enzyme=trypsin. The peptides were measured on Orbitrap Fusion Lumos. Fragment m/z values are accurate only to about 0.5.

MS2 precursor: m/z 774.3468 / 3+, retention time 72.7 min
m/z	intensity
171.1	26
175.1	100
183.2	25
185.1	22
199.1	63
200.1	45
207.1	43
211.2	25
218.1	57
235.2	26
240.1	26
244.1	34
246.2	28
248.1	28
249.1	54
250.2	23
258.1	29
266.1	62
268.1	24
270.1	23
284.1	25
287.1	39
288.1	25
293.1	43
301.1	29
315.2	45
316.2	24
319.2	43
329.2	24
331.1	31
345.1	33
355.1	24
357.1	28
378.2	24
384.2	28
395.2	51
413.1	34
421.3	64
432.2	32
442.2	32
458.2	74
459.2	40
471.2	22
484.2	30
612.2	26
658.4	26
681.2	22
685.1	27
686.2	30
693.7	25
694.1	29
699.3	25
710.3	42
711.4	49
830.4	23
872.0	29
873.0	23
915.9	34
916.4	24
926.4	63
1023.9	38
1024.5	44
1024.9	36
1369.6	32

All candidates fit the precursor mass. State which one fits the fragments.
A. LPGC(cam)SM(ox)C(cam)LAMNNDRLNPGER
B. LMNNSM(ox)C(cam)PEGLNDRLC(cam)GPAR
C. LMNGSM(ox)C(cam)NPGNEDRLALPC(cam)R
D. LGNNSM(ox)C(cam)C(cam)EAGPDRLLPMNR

A fits best.

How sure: very strong, 99%
Fragment annotation: y1 at 175.1, y4 at 458.2, y7^2+ at 421.3, y12^2+ at 694.1, b5^2+ at 258.1, y11^2+ at 658.4, a3 at 240.1, a2 at 183.2, b2 at 211.2, b3 at 268.1, y14^2+ at 830.4